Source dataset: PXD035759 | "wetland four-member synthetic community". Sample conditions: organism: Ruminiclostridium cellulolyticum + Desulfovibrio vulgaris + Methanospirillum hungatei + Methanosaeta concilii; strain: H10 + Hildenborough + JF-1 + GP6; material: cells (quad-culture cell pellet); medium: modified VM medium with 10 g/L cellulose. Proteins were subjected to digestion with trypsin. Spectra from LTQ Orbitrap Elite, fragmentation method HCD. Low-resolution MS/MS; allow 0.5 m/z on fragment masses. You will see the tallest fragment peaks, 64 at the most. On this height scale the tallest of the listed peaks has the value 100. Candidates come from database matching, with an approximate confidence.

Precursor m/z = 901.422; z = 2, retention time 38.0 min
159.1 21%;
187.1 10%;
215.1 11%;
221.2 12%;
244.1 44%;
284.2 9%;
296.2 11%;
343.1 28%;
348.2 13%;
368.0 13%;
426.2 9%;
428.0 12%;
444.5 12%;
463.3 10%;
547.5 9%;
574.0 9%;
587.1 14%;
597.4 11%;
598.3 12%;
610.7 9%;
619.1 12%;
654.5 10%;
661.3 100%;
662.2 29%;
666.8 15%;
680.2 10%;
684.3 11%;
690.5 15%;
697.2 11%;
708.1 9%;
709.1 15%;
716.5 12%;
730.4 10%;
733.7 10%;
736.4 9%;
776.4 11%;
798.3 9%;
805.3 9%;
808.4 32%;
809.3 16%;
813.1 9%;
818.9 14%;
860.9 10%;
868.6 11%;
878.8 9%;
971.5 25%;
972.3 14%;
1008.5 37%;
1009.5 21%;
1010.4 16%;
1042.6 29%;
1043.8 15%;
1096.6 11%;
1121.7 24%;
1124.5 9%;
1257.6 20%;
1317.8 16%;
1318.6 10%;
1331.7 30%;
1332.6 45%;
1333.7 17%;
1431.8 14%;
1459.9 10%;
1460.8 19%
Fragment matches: b2 (244.1); b3 (343.1); y3 (348.2); b4-H2O (426.2); y4 (463.3); y6 (661.3); y6 13C (662.2); y13++ (730.4); y7 (808.4); y7 13C (809.3); y8 (971.5); y9 (1042.6); b10-NH3 (1124.5); y11 (1257.6)
Leading candidate: WGVTTSQAYFPTDNSK
Assignment confidence: 99%
Monoisotopic mass: 1800.8319 Da
Protein's organism: Ruminiclostridium cellulolyticum